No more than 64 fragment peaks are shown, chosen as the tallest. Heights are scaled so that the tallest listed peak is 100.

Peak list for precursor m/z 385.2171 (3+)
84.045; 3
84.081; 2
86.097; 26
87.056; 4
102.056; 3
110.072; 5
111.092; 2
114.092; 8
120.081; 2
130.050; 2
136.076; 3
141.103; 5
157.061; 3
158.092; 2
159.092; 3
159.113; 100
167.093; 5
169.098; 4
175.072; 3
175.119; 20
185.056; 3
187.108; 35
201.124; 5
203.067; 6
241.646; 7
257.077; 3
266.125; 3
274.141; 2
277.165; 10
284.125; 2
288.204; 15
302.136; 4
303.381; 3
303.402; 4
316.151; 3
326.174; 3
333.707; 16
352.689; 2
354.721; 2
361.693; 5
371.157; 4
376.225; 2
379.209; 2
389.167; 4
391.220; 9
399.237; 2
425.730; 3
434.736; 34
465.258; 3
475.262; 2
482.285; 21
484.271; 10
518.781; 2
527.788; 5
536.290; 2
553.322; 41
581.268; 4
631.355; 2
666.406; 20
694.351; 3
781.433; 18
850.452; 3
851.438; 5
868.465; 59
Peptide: VSVSDIAH[Carbamidomethyl]IR 90%
Modifications: carbamidomethylation on H8; Molecular formula: C49H84N16O16; Explained intensity: 85%; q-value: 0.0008; Precursor neutral mass: 1152.629 Da
Annotated peaks: 86.097 immonium L/I | 110.072 immonium H | 158.092 y(1)-NH3 | 159.113 a(2) | 169.098 b(2)-H2O | 175.072 internal SD-CO | 175.119 y(1) | 185.056 internal SD-H2O | 187.108 b(2) | 203.067 internal SD | 241.646 y(3) 2+ | 266.125 internal AH[Carbamidomethyl] | 274.141 internal SVS | 277.165 y(4) 2+ | 284.125 internal VSD-H2O | 288.204 y(2) | 302.136 internal VSD | 316.151 internal SDI | 333.707 y(5) 2+ | 379.209 precursor-H2O 3+ | 389.167 internal SVSD | 391.220 y(6) 2+ | 425.730 y(7)-H2O 2+ | 434.736 y(7) 2+ | 465.258 y(3)-NH3 | 475.262 y(8)-H2O 2+ | 482.285 y(3) | 484.271 y(8) 2+ | 518.781 y(9)-H2O 2+ | 527.788 y(9) 2+ | 536.290 y(4)-NH3 | 553.322 y(4) | 666.406 y(5) | 781.433 y(6) | 850.452 y(7)-H2O | 851.438 y(7)-NH3 | 868.465 y(7)

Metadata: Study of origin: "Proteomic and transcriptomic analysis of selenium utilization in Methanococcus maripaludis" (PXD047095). Species of origin: Methanococcus maripaludis. The sample: strain: JJ (DSM 2067); genome: CP026606; material: cells; medium: McSe medium. Enzyme: trypsin. The measurements used Q Exactive as the mass spectrometer and HCD for fragmentation.